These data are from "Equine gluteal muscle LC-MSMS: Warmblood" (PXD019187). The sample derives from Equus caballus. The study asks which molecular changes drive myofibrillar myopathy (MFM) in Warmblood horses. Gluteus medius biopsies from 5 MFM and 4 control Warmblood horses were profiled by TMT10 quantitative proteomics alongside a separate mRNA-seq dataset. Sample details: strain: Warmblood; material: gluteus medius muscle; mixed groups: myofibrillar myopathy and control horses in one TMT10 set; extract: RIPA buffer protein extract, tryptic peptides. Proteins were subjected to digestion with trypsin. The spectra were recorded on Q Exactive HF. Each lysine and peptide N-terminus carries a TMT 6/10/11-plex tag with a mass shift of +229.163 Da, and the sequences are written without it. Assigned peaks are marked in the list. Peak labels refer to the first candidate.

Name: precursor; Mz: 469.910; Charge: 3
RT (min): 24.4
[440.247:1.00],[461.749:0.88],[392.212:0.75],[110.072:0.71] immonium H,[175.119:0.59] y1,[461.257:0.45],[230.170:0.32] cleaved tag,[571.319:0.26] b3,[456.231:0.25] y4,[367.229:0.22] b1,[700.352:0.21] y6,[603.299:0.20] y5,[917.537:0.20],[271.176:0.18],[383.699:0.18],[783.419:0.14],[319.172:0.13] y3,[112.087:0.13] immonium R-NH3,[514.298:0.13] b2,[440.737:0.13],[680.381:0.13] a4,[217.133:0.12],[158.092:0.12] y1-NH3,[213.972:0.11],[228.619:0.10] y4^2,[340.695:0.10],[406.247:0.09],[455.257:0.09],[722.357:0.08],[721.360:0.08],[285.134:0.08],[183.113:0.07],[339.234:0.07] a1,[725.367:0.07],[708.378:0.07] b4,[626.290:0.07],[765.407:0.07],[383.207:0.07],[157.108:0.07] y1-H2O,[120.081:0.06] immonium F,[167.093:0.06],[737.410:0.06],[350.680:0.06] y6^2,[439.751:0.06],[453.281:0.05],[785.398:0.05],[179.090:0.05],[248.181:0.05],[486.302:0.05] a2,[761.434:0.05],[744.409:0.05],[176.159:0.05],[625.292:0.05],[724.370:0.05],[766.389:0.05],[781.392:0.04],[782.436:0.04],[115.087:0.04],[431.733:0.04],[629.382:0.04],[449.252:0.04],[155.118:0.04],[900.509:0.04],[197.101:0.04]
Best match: HFGHPFHSGR, 99%
Modified residues: only the fixed ones | Source protein: Histidine-rich glycoprotein (hrg, A0A915VF08) | Position in protein: 261-270 | Species: Equus caballus | Precursor neutral mass: 1406.708 Da